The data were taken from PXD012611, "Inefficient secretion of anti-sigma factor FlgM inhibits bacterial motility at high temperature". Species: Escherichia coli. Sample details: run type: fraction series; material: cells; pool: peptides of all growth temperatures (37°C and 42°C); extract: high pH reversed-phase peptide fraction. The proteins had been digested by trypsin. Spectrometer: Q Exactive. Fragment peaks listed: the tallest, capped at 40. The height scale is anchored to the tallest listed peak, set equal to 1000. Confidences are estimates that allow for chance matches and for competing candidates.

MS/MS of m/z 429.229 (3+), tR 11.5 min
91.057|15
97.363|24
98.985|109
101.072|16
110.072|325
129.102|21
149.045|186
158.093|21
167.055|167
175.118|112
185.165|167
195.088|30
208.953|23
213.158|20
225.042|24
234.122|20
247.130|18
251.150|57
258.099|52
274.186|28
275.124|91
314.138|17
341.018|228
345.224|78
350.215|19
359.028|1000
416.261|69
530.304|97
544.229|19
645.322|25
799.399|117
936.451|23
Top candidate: VLHHGPDNAAVR
Confidence in the match: high
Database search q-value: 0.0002
Species: Escherichia coli
Residues whose order the peaks leave open: V1-L2, G5-P6
Annotated peaks:
110.07	immonium H
185.17	a2
799.40	y8
175.12	y1
530.30	y5
345.22	y3
416.26	y4
274.19	y2
645.32	y6
936.45	y9
158.09	y1-NH3
213.16	b2
350.22	b3